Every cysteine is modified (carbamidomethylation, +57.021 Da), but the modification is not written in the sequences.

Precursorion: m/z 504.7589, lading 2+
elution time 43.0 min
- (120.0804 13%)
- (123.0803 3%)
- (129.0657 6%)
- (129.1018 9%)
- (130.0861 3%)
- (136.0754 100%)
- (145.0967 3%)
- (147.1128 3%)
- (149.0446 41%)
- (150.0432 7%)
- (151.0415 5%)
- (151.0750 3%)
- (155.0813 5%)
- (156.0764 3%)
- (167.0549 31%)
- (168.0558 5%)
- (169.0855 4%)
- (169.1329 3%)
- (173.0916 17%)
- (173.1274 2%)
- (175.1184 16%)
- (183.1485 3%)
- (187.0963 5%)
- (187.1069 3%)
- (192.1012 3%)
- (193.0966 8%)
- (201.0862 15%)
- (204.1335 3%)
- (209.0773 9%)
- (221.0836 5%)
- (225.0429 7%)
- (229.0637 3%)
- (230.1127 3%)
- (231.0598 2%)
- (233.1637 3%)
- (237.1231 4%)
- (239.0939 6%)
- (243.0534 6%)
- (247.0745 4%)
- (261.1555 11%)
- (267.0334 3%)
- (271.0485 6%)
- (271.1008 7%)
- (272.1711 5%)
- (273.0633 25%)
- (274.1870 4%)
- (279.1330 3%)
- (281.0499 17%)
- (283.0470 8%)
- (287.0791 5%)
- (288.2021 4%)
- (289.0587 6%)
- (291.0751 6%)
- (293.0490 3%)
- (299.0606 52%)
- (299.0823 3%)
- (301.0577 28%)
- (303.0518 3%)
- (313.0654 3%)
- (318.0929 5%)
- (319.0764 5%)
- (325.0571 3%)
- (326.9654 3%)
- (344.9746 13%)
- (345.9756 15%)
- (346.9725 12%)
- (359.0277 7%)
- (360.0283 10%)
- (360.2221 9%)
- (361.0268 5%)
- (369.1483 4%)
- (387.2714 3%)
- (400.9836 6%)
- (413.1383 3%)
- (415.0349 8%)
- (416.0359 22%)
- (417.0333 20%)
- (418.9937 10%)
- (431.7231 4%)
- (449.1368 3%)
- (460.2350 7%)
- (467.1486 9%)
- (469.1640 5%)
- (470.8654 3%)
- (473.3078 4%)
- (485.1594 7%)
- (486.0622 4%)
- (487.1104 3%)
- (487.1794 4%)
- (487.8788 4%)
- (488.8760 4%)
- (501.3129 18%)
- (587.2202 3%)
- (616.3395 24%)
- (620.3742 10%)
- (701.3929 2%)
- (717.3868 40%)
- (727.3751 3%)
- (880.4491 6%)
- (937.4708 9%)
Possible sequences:
1. AGYTDNLVR (99%)
PTMs: none | Molecular formula: C43H69N13O15 | Error: -0.4 ppm | Share of listed intensity explained: 26% | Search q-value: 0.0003 | Protein: Small ribosomal subunit protein RACK1 (RACK1, P63244) | Peptide ends: one end was not made by the enzyme | Order taken from the database: none
Annotation:
b2: 129.0657
immonium Y: 136.0754
y1: 175.1184
y2: 274.1870
y3: 387.2714
y7-H2O²⁺: 431.7231
y8-H2O²⁺: 460.2350
y4: 501.3129
y5: 616.3395
y6: 717.3868
y7: 880.4491
y8: 937.4708

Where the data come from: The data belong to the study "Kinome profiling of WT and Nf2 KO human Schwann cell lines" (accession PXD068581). The sample was prepared from Homo sapiens. Sample details: strain: hTERT ipn02.3 2lambda Schwann cell line; material: cultured Schwann cells; genotype: NF2 knockout; clone: NF2 knockout clone 3; medium: DMEM with 10% fetal bovine serum; extract: multiplexed kinase inhibitor bead (MIB) enrichment. The proteins were cleaved with trypsin. The instrument was Q Exactive HF, and the fragmentation method was HCD.